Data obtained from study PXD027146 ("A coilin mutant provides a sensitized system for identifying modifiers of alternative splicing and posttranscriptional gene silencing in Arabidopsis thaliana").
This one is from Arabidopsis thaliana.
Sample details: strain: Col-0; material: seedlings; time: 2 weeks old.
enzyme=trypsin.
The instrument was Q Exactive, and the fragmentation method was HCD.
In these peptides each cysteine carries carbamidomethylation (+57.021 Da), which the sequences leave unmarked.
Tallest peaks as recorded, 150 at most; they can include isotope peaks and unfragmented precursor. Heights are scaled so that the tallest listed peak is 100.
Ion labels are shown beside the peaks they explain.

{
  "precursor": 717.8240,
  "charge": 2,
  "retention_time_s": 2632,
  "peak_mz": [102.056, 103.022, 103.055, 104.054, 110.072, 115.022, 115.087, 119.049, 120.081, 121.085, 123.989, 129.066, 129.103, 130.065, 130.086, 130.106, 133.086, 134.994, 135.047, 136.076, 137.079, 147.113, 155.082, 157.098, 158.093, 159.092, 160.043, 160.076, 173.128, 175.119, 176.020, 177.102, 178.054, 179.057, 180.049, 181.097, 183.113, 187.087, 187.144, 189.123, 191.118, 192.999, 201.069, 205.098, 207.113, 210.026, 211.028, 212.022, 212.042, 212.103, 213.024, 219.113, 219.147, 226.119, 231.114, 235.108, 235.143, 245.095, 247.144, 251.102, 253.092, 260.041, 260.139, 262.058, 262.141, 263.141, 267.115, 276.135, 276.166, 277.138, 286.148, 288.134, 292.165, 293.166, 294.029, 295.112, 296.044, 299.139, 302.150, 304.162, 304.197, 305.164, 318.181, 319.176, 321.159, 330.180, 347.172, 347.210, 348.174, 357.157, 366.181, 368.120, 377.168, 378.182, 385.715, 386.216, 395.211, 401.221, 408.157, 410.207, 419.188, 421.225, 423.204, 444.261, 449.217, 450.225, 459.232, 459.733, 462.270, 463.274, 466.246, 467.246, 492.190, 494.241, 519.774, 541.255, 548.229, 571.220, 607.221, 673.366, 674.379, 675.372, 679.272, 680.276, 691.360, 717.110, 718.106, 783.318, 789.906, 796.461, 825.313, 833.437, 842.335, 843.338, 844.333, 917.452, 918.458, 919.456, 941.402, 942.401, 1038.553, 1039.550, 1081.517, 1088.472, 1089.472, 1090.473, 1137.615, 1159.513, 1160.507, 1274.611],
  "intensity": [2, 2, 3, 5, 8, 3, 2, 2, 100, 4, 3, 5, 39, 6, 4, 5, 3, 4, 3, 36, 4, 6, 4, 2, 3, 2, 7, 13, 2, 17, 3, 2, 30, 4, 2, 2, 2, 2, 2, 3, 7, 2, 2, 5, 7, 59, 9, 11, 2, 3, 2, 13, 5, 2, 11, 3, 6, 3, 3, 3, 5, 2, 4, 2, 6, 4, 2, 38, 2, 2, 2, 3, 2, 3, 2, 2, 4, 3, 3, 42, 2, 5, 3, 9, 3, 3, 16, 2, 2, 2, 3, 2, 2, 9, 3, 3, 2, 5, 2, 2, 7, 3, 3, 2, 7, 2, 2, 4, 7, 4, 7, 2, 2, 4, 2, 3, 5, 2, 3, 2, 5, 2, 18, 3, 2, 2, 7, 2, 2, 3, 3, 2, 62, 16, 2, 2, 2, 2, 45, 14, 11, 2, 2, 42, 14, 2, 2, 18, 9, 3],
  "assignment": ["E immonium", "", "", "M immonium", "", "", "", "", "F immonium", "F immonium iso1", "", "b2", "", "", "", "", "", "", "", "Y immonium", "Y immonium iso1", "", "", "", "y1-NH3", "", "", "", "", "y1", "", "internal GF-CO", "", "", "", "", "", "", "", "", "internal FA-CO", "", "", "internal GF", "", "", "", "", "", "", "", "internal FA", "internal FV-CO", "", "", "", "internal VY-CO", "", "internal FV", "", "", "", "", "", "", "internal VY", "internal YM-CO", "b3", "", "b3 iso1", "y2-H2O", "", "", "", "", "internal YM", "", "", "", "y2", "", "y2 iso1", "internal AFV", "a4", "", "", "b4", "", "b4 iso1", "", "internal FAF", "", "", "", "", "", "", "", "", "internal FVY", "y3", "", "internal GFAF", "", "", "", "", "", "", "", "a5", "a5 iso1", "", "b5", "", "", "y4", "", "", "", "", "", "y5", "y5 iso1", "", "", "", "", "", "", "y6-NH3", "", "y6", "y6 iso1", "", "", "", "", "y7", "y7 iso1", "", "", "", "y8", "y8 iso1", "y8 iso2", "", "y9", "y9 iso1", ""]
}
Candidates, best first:
1. AGFAFVYMEDER [high, 99%]
Calculated mass: 1433.6286 Da | Explained intensity: 57% | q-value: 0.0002 | Precursor neutral mass: 1433.633 Da | Order taken from the database: A1-G2